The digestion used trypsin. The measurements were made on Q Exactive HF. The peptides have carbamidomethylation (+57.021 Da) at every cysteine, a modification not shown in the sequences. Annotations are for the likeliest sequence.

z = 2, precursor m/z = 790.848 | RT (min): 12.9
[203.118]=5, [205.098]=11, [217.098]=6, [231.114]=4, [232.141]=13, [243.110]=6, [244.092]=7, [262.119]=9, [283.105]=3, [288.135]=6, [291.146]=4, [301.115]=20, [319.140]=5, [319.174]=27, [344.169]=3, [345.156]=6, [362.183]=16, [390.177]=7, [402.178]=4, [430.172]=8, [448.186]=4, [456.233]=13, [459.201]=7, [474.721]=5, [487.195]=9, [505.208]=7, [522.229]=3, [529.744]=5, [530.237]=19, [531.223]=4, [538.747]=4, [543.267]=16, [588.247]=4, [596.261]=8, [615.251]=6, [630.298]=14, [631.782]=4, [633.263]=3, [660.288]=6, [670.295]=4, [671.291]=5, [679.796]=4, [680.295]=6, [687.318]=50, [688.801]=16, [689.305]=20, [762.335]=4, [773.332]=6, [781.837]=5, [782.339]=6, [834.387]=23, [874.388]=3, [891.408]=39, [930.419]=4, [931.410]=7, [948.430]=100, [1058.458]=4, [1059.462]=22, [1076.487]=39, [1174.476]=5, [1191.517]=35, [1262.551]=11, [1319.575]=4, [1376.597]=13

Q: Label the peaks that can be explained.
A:
232.141  y2 +GR
319.174  y3 +S
456.233  y4 +H
543.267  y5 +S
630.298  y6 +S
687.318  y7 +G
834.387  y8 +F
891.408  y9 +G
948.430  y10 +G
474.721  y10++
1076.487  y11 +Q
538.747  y11++
1191.517  y12 +D
596.261  y12++
1262.551  y13 +A
631.782  y13++
1319.575  y14 +G
660.288  y14++
1376.597  y15 +G
688.801  y15++
762.335  y16++ +F
205.098  b2 +GF
262.119  b3 +G
319.140  b4 +G
390.177  b5 +A
505.208  b6 +D
633.263  b7 +Q
670.295  y7-NH3
874.388  y9-NH3
930.419  y10-H2O
931.410  y10-NH3
1059.462  y11-NH3
529.744  y11-H2O++
530.237  y11-NH3++
679.796  y15-H2O++
680.295  y15-NH3++
487.195  b6-H2O
615.251  b7-H2O
291.146  a4
362.183  a5
781.837  precursor-H2O++
782.339  precursor-NH3++
243.110  internal QGG
244.092  internal DQ
301.115  internal DQG
689.305  y15++ 13C

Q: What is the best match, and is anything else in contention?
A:
1. GFGGADQGGFGSSHSGR (confident)

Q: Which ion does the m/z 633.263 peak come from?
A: m/z 633.263 is b7: the first 7 residues (GFGGADQ), charge 1+.

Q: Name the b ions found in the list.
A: b2, b3, b4, b5, b6 and b7.

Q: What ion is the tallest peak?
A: Ion: y10. m/z: 948.430. Corresponds to the last 10 residues (GGFGSSHSGR), charge 1+.